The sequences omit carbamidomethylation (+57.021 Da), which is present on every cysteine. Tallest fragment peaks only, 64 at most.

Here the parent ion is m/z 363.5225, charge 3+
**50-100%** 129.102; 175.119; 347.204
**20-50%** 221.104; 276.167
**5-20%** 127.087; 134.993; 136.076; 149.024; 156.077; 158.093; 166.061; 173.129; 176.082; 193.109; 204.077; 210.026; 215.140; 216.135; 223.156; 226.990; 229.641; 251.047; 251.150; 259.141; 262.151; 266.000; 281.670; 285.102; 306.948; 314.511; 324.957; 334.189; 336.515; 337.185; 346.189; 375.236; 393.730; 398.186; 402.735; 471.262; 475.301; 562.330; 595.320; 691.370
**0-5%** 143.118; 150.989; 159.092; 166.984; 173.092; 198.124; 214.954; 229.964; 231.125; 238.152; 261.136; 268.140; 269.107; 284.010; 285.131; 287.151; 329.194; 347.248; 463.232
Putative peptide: M(ox)HLESKATR
Match probability: 99%
Mods: oxidation on M1; Elemental formula: C44H77N15O15S; Precursor error: +1.1 ppm; Matched intensity: 57%; Protein match: Phakinin (BFSP2, Q13515); Protein's organism: Homo sapiens
Annotation:
* 347.20 = y3
* 175.12 = y1
* 276.17 = y2
* 221.10 = b2-CH4SO
* 562.33 = y5
* 285.10 = b2
* 475.30 = y4
* 314.51 = y8 3+
* 691.37 = y6
* 251.15 = internal HL
* 158.09 = y1-NH3
* 337.19 = y6-H2O 2+
* 398.19 = b3
* 216.14 = internal SK
* 402.74 = y7 2+
* 223.16 = internal HL-CO
* 471.26 = y8 2+
* 334.19 = b3-CH4SO
* 281.67 = y5 2+
* 259.14 = y2-NH3
* 346.19 = y6 2+
* 229.64 = y4-NH3 2+
* 393.73 = y7-H2O 2+
* 238.15 = y4 2+
* 198.12 = internal SK-H2O
* 173.09 = internal AT
* 463.23 = b4-CH4SO
* 329.19 = y3-H2O

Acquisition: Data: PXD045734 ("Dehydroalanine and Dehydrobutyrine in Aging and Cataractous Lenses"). The sample comes from Homo sapiens. Conditions of this sample: material: lens fiber cells; extract: urea-insoluble fraction; lens region: outer nucleus. Digestion protease: trypsin. Tandem mass spectra were obtained on Q Exactive by means of HCD fragmentation.